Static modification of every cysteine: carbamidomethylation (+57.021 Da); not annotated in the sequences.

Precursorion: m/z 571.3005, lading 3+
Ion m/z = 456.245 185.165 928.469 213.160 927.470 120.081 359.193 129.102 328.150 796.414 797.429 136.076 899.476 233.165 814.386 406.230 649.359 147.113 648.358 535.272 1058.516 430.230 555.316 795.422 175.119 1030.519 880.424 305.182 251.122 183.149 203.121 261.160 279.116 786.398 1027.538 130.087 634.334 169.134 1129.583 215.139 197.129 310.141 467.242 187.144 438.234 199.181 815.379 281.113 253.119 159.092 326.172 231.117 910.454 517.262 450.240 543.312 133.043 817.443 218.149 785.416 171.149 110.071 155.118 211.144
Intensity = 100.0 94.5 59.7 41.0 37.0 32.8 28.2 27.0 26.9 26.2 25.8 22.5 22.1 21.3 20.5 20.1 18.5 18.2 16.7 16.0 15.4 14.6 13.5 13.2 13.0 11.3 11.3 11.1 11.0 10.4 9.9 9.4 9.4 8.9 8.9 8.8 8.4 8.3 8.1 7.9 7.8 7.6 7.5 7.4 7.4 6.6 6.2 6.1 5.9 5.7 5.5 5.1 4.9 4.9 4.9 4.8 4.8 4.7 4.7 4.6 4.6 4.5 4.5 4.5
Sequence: YFRPYSLMVVPPDK
How sure: 99%
Other contenders: n/a
PTMs: none | Calculated mass: 1710.8803 Da | Neutral mass: 1710.880 Da
Annotation: 120.081 [immonium F], 129.102 [y1-H2O], 130.087 [y1-NH3], 136.076 [immonium Y], 147.113 [y1], 310.141 [internal PPD], 359.193 [y3], 438.234 [y4-H2O], 456.245 [y4], 467.242 [b3], 555.316 [y5], 785.416 [y7], 786.398 [a6], 814.386 [b6], 899.476 [a7], 910.454 [b7-NH3], 927.470 [b7], 1030.519 [a8], 1058.516 [b8]

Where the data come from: Recorded for this sample: run type: standard. Fragmentation: HCD. These are synthetic peptides, not a digest.